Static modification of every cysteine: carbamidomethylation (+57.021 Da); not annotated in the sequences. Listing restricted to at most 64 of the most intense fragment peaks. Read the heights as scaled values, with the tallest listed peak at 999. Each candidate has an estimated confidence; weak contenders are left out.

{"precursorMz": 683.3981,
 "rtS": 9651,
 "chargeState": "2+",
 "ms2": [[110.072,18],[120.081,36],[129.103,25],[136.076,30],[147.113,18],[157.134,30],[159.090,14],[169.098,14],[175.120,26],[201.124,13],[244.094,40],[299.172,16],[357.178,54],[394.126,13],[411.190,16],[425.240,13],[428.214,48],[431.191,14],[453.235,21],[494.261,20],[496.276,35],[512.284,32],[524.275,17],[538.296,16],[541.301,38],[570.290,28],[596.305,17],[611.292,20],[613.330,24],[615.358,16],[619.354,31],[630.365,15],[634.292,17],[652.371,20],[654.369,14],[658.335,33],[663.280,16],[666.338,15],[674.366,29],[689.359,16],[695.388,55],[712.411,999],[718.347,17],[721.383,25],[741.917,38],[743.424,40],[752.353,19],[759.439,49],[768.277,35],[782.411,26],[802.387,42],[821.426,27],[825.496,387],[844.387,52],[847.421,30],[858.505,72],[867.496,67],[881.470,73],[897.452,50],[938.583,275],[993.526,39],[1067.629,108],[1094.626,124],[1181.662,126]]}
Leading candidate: ALNELLPQLAQR [confident]
PTMs: none
Chemical formula: C60H104N18O18
Share of listed intensity explained: 61%
Backbone bonds with an ion: 7 of 11
Organism: Toxoplasma gondii
Stretches of unproven order: A1-L2, Q8-Q11
Assignments: 712.411 y6, 825.496 y7, 938.583 y8, 1181.662 y10, 1067.629 y9, 695.388 y6-NH3, 357.178 int(LNE), 428.214 b4, 244.094 int(NE), 541.301 b5, 157.134 a2, 175.120 y1, 524.275 b5-NH3, 615.358 y5, 538.296 int(PQLAQ), 411.190 b4-NH3, 299.172 b3

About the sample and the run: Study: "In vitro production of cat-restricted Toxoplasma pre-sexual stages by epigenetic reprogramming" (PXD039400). Organisms in this study: Homo sapiens and Toxoplasma gondii RH. Protease used: trypsin. Note that the instrument was Q Exactive HF.